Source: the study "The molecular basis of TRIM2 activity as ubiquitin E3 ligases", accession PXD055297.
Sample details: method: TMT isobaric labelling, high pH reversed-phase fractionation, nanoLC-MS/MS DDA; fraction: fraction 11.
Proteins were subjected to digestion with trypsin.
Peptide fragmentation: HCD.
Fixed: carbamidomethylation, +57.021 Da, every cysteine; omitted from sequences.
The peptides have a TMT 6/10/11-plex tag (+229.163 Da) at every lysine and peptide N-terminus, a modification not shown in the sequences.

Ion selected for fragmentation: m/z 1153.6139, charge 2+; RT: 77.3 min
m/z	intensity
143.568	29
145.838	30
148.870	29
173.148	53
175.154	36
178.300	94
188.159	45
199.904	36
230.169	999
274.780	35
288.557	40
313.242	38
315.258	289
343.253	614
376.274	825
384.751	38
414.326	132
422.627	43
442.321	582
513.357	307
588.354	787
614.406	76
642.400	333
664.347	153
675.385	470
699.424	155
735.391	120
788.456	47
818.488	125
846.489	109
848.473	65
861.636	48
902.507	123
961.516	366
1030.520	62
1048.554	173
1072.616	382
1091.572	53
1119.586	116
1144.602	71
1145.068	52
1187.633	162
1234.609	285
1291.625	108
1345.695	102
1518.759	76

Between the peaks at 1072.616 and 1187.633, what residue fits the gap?
With a residue mass of 115.027, asparagine (N) with deamidation matches the gap of 115.017.

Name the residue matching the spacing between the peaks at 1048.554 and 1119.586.
A gap of 71.032 fits alanine (A), residue mass 71.037.

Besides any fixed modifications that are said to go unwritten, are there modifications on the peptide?
Yes. What should be reported: deamidation on N10.

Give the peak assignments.
376.27 (y1+) | 588.35 (y3+) | 675.39 (y4+) | 902.51 (y6+) | 1072.62 (y8+) | 1187.63 (y9+) | 343.25 (b1+) | 442.32 (b2+) | 513.36 (b3+) | 642.40 (b4+) | 699.42 (b5+) | 846.49 (b6+) | 961.52 (b7+) | 1048.55 (b8+) | 1119.59 (b9+) | 1234.61 (b10+) | 1291.63 (b11+) | 1518.76 (b13+) | 664.35 (y11-H2O++) | 315.26 (a1+) | 414.33 (a2+) | 614.41 (a4+) | 1144.60 (precursor-H2O++) | 230.17 (whole tag)

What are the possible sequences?
LVAEGFDSAN[Deamidated]GINISPDK - near certain, 99%

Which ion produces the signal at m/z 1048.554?
m/z 1048.554 is due to b8+, that is, the first 8 residues (LVAEGFDS), charge 1+.